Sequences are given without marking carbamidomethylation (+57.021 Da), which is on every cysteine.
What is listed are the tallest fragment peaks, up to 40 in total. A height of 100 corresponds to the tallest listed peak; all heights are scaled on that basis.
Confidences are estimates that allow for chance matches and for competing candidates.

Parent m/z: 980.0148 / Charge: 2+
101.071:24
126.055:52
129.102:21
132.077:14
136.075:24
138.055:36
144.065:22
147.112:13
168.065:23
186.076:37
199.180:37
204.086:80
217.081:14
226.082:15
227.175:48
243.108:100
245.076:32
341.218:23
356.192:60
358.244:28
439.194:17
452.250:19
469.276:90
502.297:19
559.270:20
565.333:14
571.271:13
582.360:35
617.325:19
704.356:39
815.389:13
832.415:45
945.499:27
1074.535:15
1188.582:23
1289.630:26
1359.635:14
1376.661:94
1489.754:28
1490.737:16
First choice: IINQISTNEIQSDQNLK isolated at M+1
ID confidence: very likely
Modified residues: none | Elemental formula: C82H140N24O31 | Share of listed intensity explained: 66% | From protein: Angiopoietin-related protein 2 (ANGPTL2, Q9UKU9) | Location: 233-249 | Neutral mass: 1958.015 Da (M+1 peak) | Order not shown by the fragments: Q14-L16
Interpreted peaks: int(NQ) at 243.11, y12 at 1376.66, b4 at 469.28, int(INQ) at 356.19, b2 at 227.18, y7 at 832.42, y6 at 704.36, a2 at 199.18, b5 at 582.36, y13 at 1489.75, y8 at 945.50, y11 at 1289.63, imm. Q at 101.07, y10 at 1188.58, b3 at 341.22, y1-H2O at 129.10, y4 at 502.30, b4-NH3 at 452.25, y5 at 617.33, y9 at 1074.54, b5-NH3 at 565.33, y12-NH3 at 1359.64, y1 at 147.11, y7-NH3 at 815.39

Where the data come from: The sample is from Homo sapiens. The sample: method: strong cation exchange fractionation; extract: strong cation exchange peptide fraction; fraction: SCX fraction 2. Proteins were subjected to digestion with trypsin. Fragmentation = HCD.